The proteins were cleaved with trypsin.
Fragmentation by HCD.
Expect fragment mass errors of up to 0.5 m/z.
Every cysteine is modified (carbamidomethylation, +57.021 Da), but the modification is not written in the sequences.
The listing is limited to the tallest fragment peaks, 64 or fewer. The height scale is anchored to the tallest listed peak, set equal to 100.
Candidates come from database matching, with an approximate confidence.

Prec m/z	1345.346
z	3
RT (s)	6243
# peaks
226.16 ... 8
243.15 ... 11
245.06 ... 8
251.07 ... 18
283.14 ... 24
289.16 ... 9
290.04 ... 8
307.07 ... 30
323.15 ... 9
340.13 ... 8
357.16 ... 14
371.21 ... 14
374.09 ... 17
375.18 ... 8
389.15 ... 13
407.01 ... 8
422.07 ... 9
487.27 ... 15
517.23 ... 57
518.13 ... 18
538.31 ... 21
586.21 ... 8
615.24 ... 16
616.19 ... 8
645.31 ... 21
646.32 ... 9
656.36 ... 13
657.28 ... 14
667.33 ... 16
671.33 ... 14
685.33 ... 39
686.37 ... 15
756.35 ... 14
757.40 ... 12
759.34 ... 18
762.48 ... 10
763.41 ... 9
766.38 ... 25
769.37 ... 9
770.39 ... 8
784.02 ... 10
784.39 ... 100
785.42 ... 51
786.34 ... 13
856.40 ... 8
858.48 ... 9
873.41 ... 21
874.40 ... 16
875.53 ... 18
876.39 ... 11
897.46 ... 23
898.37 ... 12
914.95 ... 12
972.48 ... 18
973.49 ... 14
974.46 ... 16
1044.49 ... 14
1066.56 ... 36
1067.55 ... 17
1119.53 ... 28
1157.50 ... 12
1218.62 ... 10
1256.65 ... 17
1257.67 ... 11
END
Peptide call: LHTDAFVPGQPFELQFLVLENEYQVFVNNKPICQ
Confidence in the match: 0.90
Mods: only the fixed ones | Calculated mass: 4033.0084 Da | Cleavages seen: 13 of 33 | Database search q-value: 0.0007 | Precursor neutral mass: 4033.016 Da | Cleavage: one end was not made by the enzyme | Order not shown by the fragments: L1-H2, T3-A5, P8-Q10, P11-Q24, P31-I32, C33-Q34
Marked peaks:
784.39: b7
517.23: y4
785.42: b7 iso1
685.33: b6
1066.56: b10
307.07: y2
1119.53: y9
766.38: b7-H2O
645.31: y5
538.31: b5
873.41: y7
251.07: b2
759.34: y6
972.48: y8
518.13: y4 iso1
1067.55: b10 iso1
667.33: b6-H2O
686.37: b6 iso1
657.28: a6
756.35: a7
973.49: y8 iso1
1218.62: y10
646.32: y5 iso1
323.15: y5++
856.40: y7-NH3